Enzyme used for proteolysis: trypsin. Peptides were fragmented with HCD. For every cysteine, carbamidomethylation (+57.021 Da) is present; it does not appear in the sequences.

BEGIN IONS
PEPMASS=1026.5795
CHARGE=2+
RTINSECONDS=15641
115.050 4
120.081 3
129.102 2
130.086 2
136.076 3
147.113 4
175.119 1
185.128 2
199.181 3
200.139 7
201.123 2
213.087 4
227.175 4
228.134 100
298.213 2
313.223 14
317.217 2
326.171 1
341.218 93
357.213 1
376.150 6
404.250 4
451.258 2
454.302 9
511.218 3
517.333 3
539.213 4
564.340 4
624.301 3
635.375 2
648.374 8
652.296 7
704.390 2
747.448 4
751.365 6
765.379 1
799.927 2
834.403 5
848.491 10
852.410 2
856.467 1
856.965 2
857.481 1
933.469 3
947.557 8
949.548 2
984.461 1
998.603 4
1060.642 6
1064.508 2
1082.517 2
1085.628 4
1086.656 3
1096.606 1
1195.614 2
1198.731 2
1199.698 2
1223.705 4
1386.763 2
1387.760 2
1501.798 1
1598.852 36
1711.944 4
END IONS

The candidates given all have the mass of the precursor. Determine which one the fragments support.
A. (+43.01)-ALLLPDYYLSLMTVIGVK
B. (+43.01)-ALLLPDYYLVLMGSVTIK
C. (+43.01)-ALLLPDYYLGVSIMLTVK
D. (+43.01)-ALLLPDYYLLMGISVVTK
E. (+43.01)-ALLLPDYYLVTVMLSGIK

Option E: (+43.01)-ALLLPDYYLVTVMLSGIK.

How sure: 99%
Identified fragments:
147.113,y1
317.217,y3
404.250,y4
517.333,y5
648.374,y6
747.448,y7
848.491,y8
947.557,y9
1060.642,y10
1223.705,y11
1386.763,y12
1501.798,y13
1598.852,y14
799.927,y14^2
1711.944,y15
856.467,y15^2
115.050,b1
228.134,b2
341.218,b3
454.302,b4
129.102,y1-H2O
130.086,y1-NH3
200.139,a2
313.223,a3
199.181,internal LL-CO
201.123,internal VT
213.087,internal PD
227.175,internal LL
326.171,internal LPD
376.150,internal PDY
539.213,internal PDYY
652.296,internal PDYYL
751.365,internal PDYYLV
136.076,Imm-Y
856.965,y15^2 isotope
1387.760,y12 isotope